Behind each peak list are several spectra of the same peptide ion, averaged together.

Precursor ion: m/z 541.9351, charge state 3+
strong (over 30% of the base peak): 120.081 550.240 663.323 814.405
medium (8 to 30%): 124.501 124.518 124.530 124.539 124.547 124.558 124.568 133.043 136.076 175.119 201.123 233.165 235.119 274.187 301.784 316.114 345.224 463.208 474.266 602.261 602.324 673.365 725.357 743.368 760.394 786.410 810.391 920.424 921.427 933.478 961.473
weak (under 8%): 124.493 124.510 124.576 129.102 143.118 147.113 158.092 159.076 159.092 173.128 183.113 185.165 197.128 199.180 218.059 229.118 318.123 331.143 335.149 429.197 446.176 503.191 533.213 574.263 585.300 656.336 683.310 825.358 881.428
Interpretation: AGREELSAFLSQC[+57.0215]R [99%]
Formula: C67H110N22O23S; Bonds covered: 8 of 13; Source protein: Glyoxylate/hydroxypyruvate reductase A (ghrA, P75913); Location: 179-192; Protein's organism: Escherichia coli; Order not fixed by the main ion series: A1-L6
What each peak is:
m/z 120.081: imm F
m/z 133.043: imm C(cam)
m/z 158.092: y1-NH3
m/z 159.076: internal SA
m/z 173.128: internal LS-CO
m/z 175.119: y1
m/z 183.113: internal LS-H2O
m/z 201.123: internal LS
m/z 318.123: y2-NH3
m/z 335.149: y2
m/z 463.208: y3
m/z 533.213: y4-NH3
m/z 550.240: y4
m/z 656.336: b6
m/z 663.323: y5
m/z 743.368: b7
m/z 786.410: a8
m/z 810.391: y6
m/z 814.405: b8
m/z 881.428: y7
m/z 933.478: a9
m/z 961.473: b9

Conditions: This one is from Escherichia coli. How were the ions fragmented? By HCD.